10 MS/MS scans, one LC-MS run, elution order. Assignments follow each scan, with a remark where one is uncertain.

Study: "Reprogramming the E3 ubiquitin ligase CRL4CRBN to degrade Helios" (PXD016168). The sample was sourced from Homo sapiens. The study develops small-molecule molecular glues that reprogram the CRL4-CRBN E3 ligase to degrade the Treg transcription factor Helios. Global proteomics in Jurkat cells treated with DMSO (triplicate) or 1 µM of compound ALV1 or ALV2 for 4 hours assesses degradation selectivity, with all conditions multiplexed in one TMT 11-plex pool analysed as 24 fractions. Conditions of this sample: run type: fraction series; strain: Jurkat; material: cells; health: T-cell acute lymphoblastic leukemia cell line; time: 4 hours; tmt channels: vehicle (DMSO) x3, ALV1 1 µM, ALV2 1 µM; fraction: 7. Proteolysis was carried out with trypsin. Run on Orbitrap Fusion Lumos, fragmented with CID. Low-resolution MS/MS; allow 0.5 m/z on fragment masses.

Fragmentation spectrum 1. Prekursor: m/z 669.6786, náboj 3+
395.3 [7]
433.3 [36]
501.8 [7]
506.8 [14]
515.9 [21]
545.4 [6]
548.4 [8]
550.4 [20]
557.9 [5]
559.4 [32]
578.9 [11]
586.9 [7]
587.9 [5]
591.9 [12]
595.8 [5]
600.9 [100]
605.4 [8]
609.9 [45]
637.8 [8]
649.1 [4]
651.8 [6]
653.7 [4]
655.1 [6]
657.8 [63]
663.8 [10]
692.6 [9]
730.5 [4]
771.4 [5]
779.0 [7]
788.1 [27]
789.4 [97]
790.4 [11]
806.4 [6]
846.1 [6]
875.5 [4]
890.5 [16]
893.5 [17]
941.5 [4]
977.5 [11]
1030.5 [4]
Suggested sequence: [+229.1629]-SPASSFSHSTPSGN[+0.9840]GK[+229.1629]
Estimated probability: 0.99
Formula: C80[13C]8H137N21[15N]2O30 | Precursor mass error: +1.4 ppm | Share of listed intensity explained: 76% | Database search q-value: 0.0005 | From protein: Microtubule-associated protein 1A (MAP1A, P78559) | Location: 1288-1303 | Observed mass: 2006.014 Da
Annotated peaks:
395.3 [7] <n/a>
433.3 [36] <y2+>
501.8 [7] <n/a>
506.8 [14] <b8-H2O++>
515.9 [21] <b8++>
545.4 [6] <n/a>
548.4 [8] <y3+>
550.4 [20] <b9-H2O++>
557.9 [5] <y9++>
559.4 [32] <b9++>
578.9 [11] <n/a>
586.9 [7] <n/a>
587.9 [5] <n/a>
591.9 [12] <n/a>
595.8 [5] <n/a>
600.9 [100] <b10-H2O++ or y10++>
605.4 [8] <y4+>
609.9 [45] <b10++>
637.8 [8] <n/a>
649.1 [4] <n/a>
651.8 [6] <n/a>
653.7 [4] <n/a>
655.1 [6] <n/a>
657.8 [63] <n/a>
663.8 [10] <parent-H2O+++>
692.6 [9] <n/a>
730.5 [4] <b13++>
771.4 [5] <y6-H2O+>
779.0 [7] <b14-H2O++>
788.1 [27] <b14++>
789.4 [97] <y6+>
790.4 [11] <y6+ iso1>
806.4 [6] <b6+>
846.1 [6] <y15++>
875.5 [4] <b7-H2O+>
890.5 [16] <y7+>
893.5 [17] <b7+>
941.5 [4] <n/a>
977.5 [11] <y8+>
1030.5 [4] <b8+>

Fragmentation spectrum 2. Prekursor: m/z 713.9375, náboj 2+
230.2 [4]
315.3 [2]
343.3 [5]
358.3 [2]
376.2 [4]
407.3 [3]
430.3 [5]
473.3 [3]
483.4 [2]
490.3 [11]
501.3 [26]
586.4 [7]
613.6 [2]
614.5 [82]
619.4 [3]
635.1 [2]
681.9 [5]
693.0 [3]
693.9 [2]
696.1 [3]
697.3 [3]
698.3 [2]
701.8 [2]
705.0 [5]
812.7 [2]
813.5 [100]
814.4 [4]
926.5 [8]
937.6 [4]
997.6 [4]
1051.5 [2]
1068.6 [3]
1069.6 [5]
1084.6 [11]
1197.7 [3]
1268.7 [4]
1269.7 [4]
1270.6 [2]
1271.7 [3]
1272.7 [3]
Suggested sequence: [+229.1629]-LSALPPEGGK[+229.1629]
Estimated probability: 0.99
Formula: C59[13C]8H113N13[15N]2O18 | Precursor mass error: +0.5 ppm | Share of listed intensity explained: 83% | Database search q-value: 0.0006 | From protein: Reticulon-4 (RTN4, Q9NQC3) | Location: 788-797 | Observed mass: 1425.860 Da
Annotated peaks:
230.2 [4] <n/a>
315.3 [2] <a1+>
343.3 [5] <b1+>
358.3 [2] <y1-H2O+>
376.2 [4] <y1+>
407.3 [3] <y6++>
430.3 [5] <b2+>
473.3 [3] <n/a>
483.4 [2] <b3-H2O+>
490.3 [11] <y3+>
501.3 [26] <b3+>
586.4 [7] <a4+>
613.6 [2] <n/a>
614.5 [82] <b4+>
619.4 [3] <y4+>
635.1 [2] <n/a>
681.9 [5] <n/a>
693.0 [3] <n/a>
693.9 [2] <n/a>
696.1 [3] <n/a>
697.3 [3] <n/a>
698.3 [2] <n/a>
701.8 [2] <n/a>
705.0 [5] <parent-H2O++>
812.7 [2] <n/a>
813.5 [100] <y6+>
814.4 [4] <y6+ iso1>
926.5 [8] <y7+>
937.6 [4] <b7+>
997.6 [4] <y8+>
1051.5 [2] <b9+>
1068.6 [3] <n/a>
1069.6 [5] <n/a>
1084.6 [11] <y9+>
1197.7 [3] <n/a>
1268.7 [4] <n/a>
1269.7 [4] <n/a>
1270.6 [2] <n/a>
1271.7 [3] <n/a>
1272.7 [3] <n/a>

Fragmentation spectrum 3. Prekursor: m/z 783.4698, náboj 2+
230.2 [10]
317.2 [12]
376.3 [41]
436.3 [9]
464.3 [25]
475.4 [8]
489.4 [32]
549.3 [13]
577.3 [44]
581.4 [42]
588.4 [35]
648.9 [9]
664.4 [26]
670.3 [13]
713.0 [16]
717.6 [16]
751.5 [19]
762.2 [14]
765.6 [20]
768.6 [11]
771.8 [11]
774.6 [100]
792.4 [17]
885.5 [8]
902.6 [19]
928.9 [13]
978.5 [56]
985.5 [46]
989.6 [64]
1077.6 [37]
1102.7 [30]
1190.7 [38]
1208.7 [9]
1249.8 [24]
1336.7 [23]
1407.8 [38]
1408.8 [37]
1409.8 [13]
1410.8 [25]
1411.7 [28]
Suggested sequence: [+229.1629]-SFLSQGQ[+0.9840]VLK[+229.1629]
Estimated probability: 0.99
Formula: C66[13C]8H122N14[15N]2O20 | Precursor mass error: +1.3 ppm | Share of listed intensity explained: 52% | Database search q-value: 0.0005 | From protein: ATP synthase peripheral stalk subunit OSCP, mitochondrial (ATP5PO, P48047) | Location: 163-172 | Observed mass: 1564.925 Da
Annotated peaks:
230.2 [10] <n/a>
317.2 [12] <b1+>
376.3 [41] <y1+>
436.3 [9] <a2+>
464.3 [25] <b2+>
475.4 [8] <n/a>
489.4 [32] <y2+>
549.3 [13] <a3+>
577.3 [44] <b3+>
581.4 [42] <n/a>
588.4 [35] <y3+>
648.9 [9] <n/a>
664.4 [26] <b4+>
670.3 [13] <n/a>
713.0 [16] <n/a>
717.6 [16] <y4+>
751.5 [19] <n/a>
762.2 [14] <n/a>
765.6 [20] <n/a>
768.6 [11] <n/a>
771.8 [11] <n/a>
774.6 [100] <n/a>
792.4 [17] <b5+>
885.5 [8] <y6-NH3+>
902.6 [19] <y6+>
928.9 [13] <n/a>
978.5 [56] <b7+>
985.5 [46] <n/a>
989.6 [64] <y7+>
1077.6 [37] <b8+>
1102.7 [30] <y8+>
1190.7 [38] <b9+>
1208.7 [9] <n/a>
1249.8 [24] <y9+>
1336.7 [23] <n/a>
1407.8 [38] <n/a>
1408.8 [37] <n/a>
1409.8 [13] <n/a>
1410.8 [25] <n/a>
1411.7 [28] <n/a>

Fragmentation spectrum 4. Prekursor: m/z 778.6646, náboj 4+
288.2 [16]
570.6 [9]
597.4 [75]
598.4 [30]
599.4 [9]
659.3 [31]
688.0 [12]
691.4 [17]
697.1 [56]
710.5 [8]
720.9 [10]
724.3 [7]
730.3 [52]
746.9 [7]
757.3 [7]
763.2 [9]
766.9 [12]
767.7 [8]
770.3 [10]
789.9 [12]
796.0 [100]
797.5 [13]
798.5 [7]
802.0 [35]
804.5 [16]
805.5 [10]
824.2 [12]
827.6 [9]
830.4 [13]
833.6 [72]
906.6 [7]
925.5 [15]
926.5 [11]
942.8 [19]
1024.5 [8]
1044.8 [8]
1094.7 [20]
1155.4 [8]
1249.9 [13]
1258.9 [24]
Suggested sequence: [+229.1629]-SSTSVLPHTGYIYHSDIVQSLPPDLR
Estimated probability: 0.90
Formula: C137[13C]4H220N35[15N]O43 | Precursor mass error: +1.7 ppm | Share of listed intensity explained: 40% | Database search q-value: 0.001 | From protein: U4/U6 small nuclear ribonucleoprotein Prp31 (PRPF31, Q8WWY3) | Location: 263-288 | Observed mass: 3110.629 Da
Annotated peaks:
288.2 [16] <y2+>
570.6 [9] <b9++>
597.4 [75] <y5+>
598.4 [30] <y5+ iso1>
599.4 [9] <n/a>
659.3 [31] <b16+++>
688.0 [12] <n/a>
691.4 [17] <b5+>
697.1 [56] <b17+++>
710.5 [8] <y6+>
720.9 [10] <n/a>
724.3 [7] <n/a>
730.3 [52] <n/a>
746.9 [7] <n/a>
757.3 [7] <n/a>
763.2 [9] <n/a>
766.9 [12] <n/a>
767.7 [8] <n/a>
770.3 [10] <y20+++>
789.9 [12] <n/a>
796.0 [100] <n/a>
797.5 [13] <y7+>
798.5 [7] <y7+ iso1>
802.0 [35] <n/a>
804.5 [16] <b6+>
805.5 [10] <b6+ iso1>
824.2 [12] <n/a>
827.6 [9] <n/a>
830.4 [13] <n/a>
833.6 [72] <n/a>
906.6 [7] <n/a>
925.5 [15] <y8+>
926.5 [11] <n/a>
942.8 [19] <n/a>
1024.5 [8] <y9+>
1044.8 [8] <b17++>
1094.7 [20] <n/a>
1155.4 [8] <n/a>
1249.9 [13] <n/a>
1258.9 [24] <n/a>

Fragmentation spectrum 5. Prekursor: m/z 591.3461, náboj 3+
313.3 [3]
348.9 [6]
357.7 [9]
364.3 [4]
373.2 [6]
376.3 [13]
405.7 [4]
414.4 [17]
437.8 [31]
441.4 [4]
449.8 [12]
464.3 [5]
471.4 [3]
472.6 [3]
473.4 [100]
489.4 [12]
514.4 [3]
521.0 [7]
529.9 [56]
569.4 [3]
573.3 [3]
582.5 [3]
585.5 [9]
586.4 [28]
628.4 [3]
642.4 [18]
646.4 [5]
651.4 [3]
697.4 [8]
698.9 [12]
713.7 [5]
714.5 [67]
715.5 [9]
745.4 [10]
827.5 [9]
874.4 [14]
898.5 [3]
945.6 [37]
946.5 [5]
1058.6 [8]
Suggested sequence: [+229.1629]-DLSTVEALQN[-17.0265]LK[+229.1629]
Estimated probability: 0.75
Other candidates: anything else, 0.25
Observed mass: 1771.016 Da
Annotated peaks:
313.3 [3] <n/a>
348.9 [6] <n/a>
357.7 [9] <y4++>
364.3 [4] <n/a>
373.2 [6] <n/a>
376.3 [13] <y1+>
405.7 [4] <n/a>
414.4 [17] <y5++>
437.8 [31] <b6++>
441.4 [4] <n/a>
449.8 [12] <y6++>
464.3 [5] <b7-H2O++>
471.4 [3] <y2-H2O+>
472.6 [3] <n/a>
473.4 [100] <b7++>
489.4 [12] <y2+>
514.4 [3] <y7++>
521.0 [7] <b8-H2O++>
529.9 [56] <b8++>
569.4 [3] <y3-NH3+>
573.3 [3] <n/a>
582.5 [3] <n/a>
585.5 [9] <n/a>
586.4 [28] <y3+>
628.4 [3] <b4-H2O+>
642.4 [18] <b10++>
646.4 [5] <b4+>
651.4 [3] <n/a>
697.4 [8] <y4-NH3+>
698.9 [12] <b11++>
713.7 [5] <n/a>
714.5 [67] <y4+>
715.5 [9] <y4+ iso1>
745.4 [10] <b5+>
827.5 [9] <y5+>
874.4 [14] <b6+>
898.5 [3] <y6+>
945.6 [37] <b7+>
946.5 [5] <b7+ iso1>
1058.6 [8] <b8+>

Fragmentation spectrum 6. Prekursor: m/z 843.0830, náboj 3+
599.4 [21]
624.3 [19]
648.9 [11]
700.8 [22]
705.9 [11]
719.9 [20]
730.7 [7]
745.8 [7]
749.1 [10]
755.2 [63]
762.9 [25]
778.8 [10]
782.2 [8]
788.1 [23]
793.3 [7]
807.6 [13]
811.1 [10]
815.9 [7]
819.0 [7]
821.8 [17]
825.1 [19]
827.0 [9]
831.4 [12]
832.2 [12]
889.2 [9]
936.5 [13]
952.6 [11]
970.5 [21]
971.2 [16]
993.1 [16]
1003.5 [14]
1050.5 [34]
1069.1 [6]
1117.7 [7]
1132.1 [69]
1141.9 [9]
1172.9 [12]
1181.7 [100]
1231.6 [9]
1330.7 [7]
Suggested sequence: [+229.1629]-C[+57.0215]PHPLTFDVNNPLHLDYVM[+15.9949]
Estimated probability: 0.99
Formula: C111[13C]4H172N27[15N]O32S2 | Precursor mass error: +1.3 ppm | Share of listed intensity explained: 64% | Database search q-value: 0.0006 | From protein: Ubiquitin-like modifier-activating enzyme 1 (UBA1, P22314) | Location: 748-766 | Observed mass: 2526.227 Da
Annotated peaks:
599.4 [21] <b8++>
624.3 [19] <b3+>
648.9 [11] <b9++>
700.8 [22] <n/a>
705.9 [11] <b10++>
719.9 [20] <n/a>
730.7 [7] <n/a>
745.8 [7] <n/a>
749.1 [10] <n/a>
755.2 [63] <b17+++>
762.9 [25] <b11++>
778.8 [10] <n/a>
782.2 [8] <n/a>
788.1 [23] <y13-H2O++ or b18+++>
793.3 [7] <y6+>
807.6 [13] <n/a>
811.1 [10] <n/a>
815.9 [7] <n/a>
819.0 [7] <n/a>
821.8 [17] <n/a>
825.1 [19] <n/a>
827.0 [9] <n/a>
831.4 [12] <n/a>
832.2 [12] <n/a>
889.2 [9] <n/a>
936.5 [13] <b14++>
952.6 [11] <y16++>
970.5 [21] <n/a>
971.2 [16] <n/a>
993.1 [16] <b15++>
1003.5 [14] <y8+>
1050.5 [34] <b16++>
1069.1 [6] <n/a>
1117.7 [7] <y9+>
1132.1 [69] <b17++>
1141.9 [9] <n/a>
1172.9 [12] <n/a>
1181.7 [100] <b18++>
1231.6 [9] <y10+>
1330.7 [7] <y11+>

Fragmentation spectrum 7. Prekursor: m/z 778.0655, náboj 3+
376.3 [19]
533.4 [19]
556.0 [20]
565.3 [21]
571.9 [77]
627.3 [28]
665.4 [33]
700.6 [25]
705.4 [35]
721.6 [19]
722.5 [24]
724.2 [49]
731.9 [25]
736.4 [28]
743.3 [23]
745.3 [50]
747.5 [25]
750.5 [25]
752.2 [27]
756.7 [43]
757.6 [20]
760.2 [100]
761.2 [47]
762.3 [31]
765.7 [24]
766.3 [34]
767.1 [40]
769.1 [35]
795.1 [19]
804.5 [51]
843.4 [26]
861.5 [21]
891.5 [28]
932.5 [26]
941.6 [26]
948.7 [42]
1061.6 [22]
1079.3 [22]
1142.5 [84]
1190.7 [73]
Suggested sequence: [+229.1629]-LQYAVSGLEPLAW[+31.9898]SEDHR
Estimated probability: 0.85
Other candidates: anything else, 0.15
Formula: C101[13C]4H159N26[15N]O33 | Precursor mass error: +2.1 ppm | Share of listed intensity explained: 40% | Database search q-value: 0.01 | From protein: General transcription factor 3C polypeptide 4 (GTF3C4, Q9UKN8) | Location: 60-77 | Observed mass: 2331.175 Da
Annotated peaks:
376.3 [19] <n/a>
533.4 [19] <n/a>
556.0 [20] <n/a>
565.3 [21] <n/a>
571.9 [77] <y9++>
627.3 [28] <y10-H2O++>
665.4 [33] <n/a>
700.6 [25] <n/a>
705.4 [35] <b4+>
721.6 [19] <y12++>
722.5 [24] <n/a>
724.2 [49] <n/a>
731.9 [25] <n/a>
736.4 [28] <b12++>
743.3 [23] <n/a>
745.3 [50] <n/a>
747.5 [25] <n/a>
750.5 [25] <n/a>
752.2 [27] <n/a>
756.7 [43] <n/a>
757.6 [20] <n/a>
760.2 [100] <n/a>
761.2 [47] <n/a>
762.3 [31] <n/a>
765.7 [24] <n/a>
766.3 [34] <n/a>
767.1 [40] <n/a>
769.1 [35] <n/a>
795.1 [19] <n/a>
804.5 [51] <b5+>
843.4 [26] <y6-H2O+>
861.5 [21] <y6+>
891.5 [28] <b6+>
932.5 [26] <y7+>
941.6 [26] <n/a>
948.7 [42] <b7+>
1061.6 [22] <b8+>
1079.3 [22] <n/a>
1142.5 [84] <y9+>
1190.7 [73] <b9+>

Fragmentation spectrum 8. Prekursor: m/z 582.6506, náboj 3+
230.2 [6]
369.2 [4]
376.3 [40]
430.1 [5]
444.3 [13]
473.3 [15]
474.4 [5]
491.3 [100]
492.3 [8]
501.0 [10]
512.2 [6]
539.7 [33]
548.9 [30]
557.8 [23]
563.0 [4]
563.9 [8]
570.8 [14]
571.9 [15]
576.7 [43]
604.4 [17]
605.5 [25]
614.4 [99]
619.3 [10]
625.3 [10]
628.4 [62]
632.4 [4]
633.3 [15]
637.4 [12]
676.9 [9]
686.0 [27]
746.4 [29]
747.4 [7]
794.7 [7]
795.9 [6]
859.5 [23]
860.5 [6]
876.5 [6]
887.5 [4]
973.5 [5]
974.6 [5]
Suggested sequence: [+229.1629]-C[+57.0215]NEIIN[-17.0265]WLDK[+229.1629]
Estimated probability: 0.65
Other candidates: anything else, 0.35
Observed mass: 1744.930 Da
Annotated peaks:
230.2 [6] <n/a>
369.2 [4] <n/a>
376.3 [40] <y1+>
430.1 [5] <n/a>
444.3 [13] <y5++>
473.3 [15] <y2-H2O+>
474.4 [5] <n/a>
491.3 [100] <y2+>
492.3 [8] <y2+ iso1>
501.0 [10] <y6++>
512.2 [6] <n/a>
539.7 [33] <n/a>
548.9 [30] <n/a>
557.8 [23] <y7++>
563.0 [4] <b7-H2O++>
563.9 [8] <n/a>
570.8 [14] <n/a>
571.9 [15] <b7++>
576.7 [43] <parent-H2O+++>
604.4 [17] <y3+>
605.5 [25] <n/a>
614.4 [99] <n/a>
619.3 [10] <b8-H2O++>
625.3 [10] <n/a>
628.4 [62] <b8++>
632.4 [4] <n/a>
633.3 [15] <b3+>
637.4 [12] <n/a>
676.9 [9] <b9-H2O++>
686.0 [27] <b9++>
746.4 [29] <b4+>
747.4 [7] <b4+ iso1>
794.7 [7] <n/a>
795.9 [6] <n/a>
859.5 [23] <b5+>
860.5 [6] <b5+ iso1>
876.5 [6] <n/a>
887.5 [4] <y5+>
973.5 [5] <n/a>
974.6 [5] <n/a>

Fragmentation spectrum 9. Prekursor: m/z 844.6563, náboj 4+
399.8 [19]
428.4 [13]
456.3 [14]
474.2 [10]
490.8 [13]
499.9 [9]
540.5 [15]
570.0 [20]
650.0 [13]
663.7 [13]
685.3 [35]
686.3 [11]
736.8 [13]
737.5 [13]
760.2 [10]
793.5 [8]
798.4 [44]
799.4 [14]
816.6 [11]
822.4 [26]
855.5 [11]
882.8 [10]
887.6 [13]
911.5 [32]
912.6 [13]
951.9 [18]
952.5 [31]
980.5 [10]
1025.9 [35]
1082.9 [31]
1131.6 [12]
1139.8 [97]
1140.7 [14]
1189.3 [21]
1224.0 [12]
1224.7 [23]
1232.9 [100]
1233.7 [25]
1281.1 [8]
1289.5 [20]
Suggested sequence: [+229.1629]-EDPNLISVNNFEDC[+57.0215]SLC[+57.0215]PSVPIEHGFR isolated at M+1
Estimated probability: 0.90
Other candidates: [+229.1629]-EDPNLISVNN[+0.9840]FEDC[+57.0215]SLC[+57.0215]PSVPIEHGFR, 0.05
Deamidation and a 13C precursor both add about 1 Da.
Formula: C143[13C]4H225N38[15N]O48S2 | Share of listed intensity explained: 71% | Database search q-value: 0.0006 | From protein: Protein TASOR (TASOR, Q9UK61) | Location: 873-899 | Observed mass: 3374.596 Da (M+1 peak)
Annotated peaks (first sequence):
399.8 [19] <n/a>
428.4 [13] <y7++>
456.3 [14] <b2-H2O+ or b6++>
474.2 [10] <b2+>
490.8 [13] <n/a>
499.9 [9] <n/a>
540.5 [15] <n/a>
570.0 [20] <y10++>
650.0 [13] <y11++>
663.7 [13] <n/a>
685.3 [35] <b4+>
686.3 [11] <b4+ iso1>
736.8 [13] <n/a>
737.5 [13] <n/a>
760.2 [10] <y19+++>
793.5 [8] <n/a>
798.4 [44] <b5+>
799.4 [14] <b5+ iso1>
816.6 [11] <n/a>
822.4 [26] <y21+++>
855.5 [11] <y7+>
882.8 [10] <n/a>
887.6 [13] <y15++>
911.5 [32] <b6+>
912.6 [13] <b6+ iso1>
951.9 [18] <y16++>
952.5 [31] <n/a>
980.5 [10] <b7-H2O+>
1025.9 [35] <y17++>
1082.9 [31] <y18++>
1131.6 [12] <n/a>
1139.8 [97] <y19++>
1140.7 [14] <n/a>
1189.3 [21] <y20++>
1224.0 [12] <n/a>
1224.7 [23] <n/a>
1232.9 [100] <y21++>
1233.7 [25] <n/a>
1281.1 [8] <n/a>
1289.5 [20] <y22++>

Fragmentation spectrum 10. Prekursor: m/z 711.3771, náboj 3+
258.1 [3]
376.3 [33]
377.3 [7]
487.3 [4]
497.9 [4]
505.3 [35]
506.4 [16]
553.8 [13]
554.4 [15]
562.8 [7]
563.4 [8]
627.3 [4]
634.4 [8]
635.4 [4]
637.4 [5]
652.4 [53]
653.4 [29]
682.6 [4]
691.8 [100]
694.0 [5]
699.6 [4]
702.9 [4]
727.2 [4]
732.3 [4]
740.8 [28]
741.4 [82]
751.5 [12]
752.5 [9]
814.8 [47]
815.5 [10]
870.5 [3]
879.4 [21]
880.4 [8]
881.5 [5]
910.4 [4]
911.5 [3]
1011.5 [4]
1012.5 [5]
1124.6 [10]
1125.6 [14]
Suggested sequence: [+229.1629]-YSATEETLQEVFEK[+229.1629]
Estimated probability: 0.99
Formula: C90[13C]8H152N18[15N]2O32 | Precursor mass error: +0.2 ppm | Share of listed intensity explained: 61% | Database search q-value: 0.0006 | From protein: Nucleolin (NCL, P19338) | Location: 495-508 | Observed mass: 2131.109 Da
Annotated peaks:
258.1 [3] <n/a>
376.3 [33] <y1+>
377.3 [7] <y1+ iso1>
487.3 [4] <y2-H2O+>
497.9 [4] <n/a>
505.3 [35] <y2+>
506.4 [16] <n/a>
553.8 [13] <b8-H2O++>
554.4 [15] <n/a>
562.8 [7] <b8++>
563.4 [8] <n/a>
627.3 [4] <n/a>
634.4 [8] <y3-H2O+ or b4-H2O+>
635.4 [4] <n/a>
637.4 [5] <n/a>
652.4 [53] <y3+ or b4+>
653.4 [29] <n/a>
682.6 [4] <n/a>
691.8 [100] <b10++>
694.0 [5] <n/a>
699.6 [4] <n/a>
702.9 [4] <n/a>
727.2 [4] <n/a>
732.3 [4] <n/a>
740.8 [28] <y10++ or b11++>
741.4 [82] <n/a>
751.5 [12] <y4+>
752.5 [9] <n/a>
814.8 [47] <b12++>
815.5 [10] <n/a>
870.5 [3] <n/a>
879.4 [21] <b13++>
880.4 [8] <n/a>
881.5 [5] <n/a>
910.4 [4] <b6+>
911.5 [3] <n/a>
1011.5 [4] <b7+>
1012.5 [5] <n/a>
1124.6 [10] <b8+>
1125.6 [14] <n/a>